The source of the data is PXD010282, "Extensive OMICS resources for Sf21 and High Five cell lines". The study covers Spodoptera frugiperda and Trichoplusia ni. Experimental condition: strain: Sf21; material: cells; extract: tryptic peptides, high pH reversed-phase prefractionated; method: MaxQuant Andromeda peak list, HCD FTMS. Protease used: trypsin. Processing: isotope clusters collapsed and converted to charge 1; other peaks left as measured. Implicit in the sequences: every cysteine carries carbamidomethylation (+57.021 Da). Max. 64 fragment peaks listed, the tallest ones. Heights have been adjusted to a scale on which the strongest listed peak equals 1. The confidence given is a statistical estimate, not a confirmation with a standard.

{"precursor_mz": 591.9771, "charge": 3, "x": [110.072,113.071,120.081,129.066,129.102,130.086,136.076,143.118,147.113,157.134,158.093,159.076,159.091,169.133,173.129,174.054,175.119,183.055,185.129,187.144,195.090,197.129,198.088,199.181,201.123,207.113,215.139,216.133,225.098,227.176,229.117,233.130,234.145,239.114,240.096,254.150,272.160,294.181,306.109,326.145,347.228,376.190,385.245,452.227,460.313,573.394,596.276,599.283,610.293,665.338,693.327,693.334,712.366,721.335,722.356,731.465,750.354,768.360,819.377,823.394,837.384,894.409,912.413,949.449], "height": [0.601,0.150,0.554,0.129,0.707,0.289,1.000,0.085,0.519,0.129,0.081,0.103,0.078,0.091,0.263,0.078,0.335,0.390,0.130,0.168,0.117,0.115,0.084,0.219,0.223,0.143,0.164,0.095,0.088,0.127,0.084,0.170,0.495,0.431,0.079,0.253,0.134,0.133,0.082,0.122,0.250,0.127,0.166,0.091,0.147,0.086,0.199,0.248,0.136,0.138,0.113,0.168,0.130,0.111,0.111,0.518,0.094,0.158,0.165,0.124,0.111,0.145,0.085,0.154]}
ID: THSLGGGTGSGMGTLLLSK
Posterior probability: 0.50
Lower-ranked matches: THSLGGGTGSGMGTLLISK, probability 0.50
Assigned peaks for the leading candidate:
imm H 110.072
y1-H2O 129.102
y1-NH3 130.086
y1 147.113
y2-H2O 216.133
y2 234.145
b2 239.114
int. GTL-H2O 254.150
int. GTL 272.160
b3 326.145
y3 347.228
int. GTLL 385.245
y4 460.313
y5 573.394
b7 610.293
b8-H2O 693.334
y7 731.465
b9-H2O 750.354
b9 768.360
b10-H2O 837.384
b11-H2O 894.409
b11 912.413